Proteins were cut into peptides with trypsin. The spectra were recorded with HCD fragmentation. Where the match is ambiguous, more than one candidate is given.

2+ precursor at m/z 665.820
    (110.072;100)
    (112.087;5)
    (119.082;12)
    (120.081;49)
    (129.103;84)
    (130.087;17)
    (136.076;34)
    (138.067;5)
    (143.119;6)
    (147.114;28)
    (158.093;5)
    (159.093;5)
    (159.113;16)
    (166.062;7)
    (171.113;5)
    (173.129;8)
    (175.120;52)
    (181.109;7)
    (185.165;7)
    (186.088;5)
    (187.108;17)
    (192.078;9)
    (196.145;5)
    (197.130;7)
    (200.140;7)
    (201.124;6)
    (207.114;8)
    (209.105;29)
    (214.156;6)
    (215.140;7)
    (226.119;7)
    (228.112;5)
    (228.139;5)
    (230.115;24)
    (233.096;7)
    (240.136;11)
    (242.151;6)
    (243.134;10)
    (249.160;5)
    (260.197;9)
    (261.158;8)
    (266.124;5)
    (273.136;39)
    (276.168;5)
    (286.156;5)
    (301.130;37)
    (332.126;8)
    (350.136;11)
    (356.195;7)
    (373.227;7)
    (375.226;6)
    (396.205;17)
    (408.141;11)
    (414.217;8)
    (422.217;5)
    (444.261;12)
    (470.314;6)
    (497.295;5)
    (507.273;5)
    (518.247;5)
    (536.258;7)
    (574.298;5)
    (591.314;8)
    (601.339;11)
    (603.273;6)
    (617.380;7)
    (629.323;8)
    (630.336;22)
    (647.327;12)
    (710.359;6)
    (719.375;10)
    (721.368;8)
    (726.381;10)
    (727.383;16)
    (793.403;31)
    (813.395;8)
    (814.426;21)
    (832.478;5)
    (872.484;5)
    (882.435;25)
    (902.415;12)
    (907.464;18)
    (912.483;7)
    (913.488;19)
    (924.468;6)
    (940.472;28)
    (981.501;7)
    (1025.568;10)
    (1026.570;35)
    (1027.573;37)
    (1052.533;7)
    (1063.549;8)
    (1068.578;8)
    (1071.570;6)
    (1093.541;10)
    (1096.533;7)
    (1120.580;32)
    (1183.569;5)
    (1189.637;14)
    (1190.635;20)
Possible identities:
* FSDVYQSDITR (confidence 99%)
Calculated mass: 1329.6201 Da; Backbone bonds with an ion: 8 of 10
Fragment assignments: 112.09 R-NH3 immonium, 120.08 F immonium, 136.08 Y immonium, 158.09 y1-NH3, 175.12 y1, 207.11 a2, 276.17 y2, 332.13 b3-H2O, 350.14 b3, 591.31 y5, 719.38 y6, 882.44 y7, 981.50 y8, 1096.53 y9, 1183.57 y10
Another precursor seems to contribute: AHGGVSVFGGVGER (2+), giving 209.11 b2, 266.12 b3, 422.22 b5, 574.30 y6, 721.37 y7, 907.46 y9, 1120.58 y12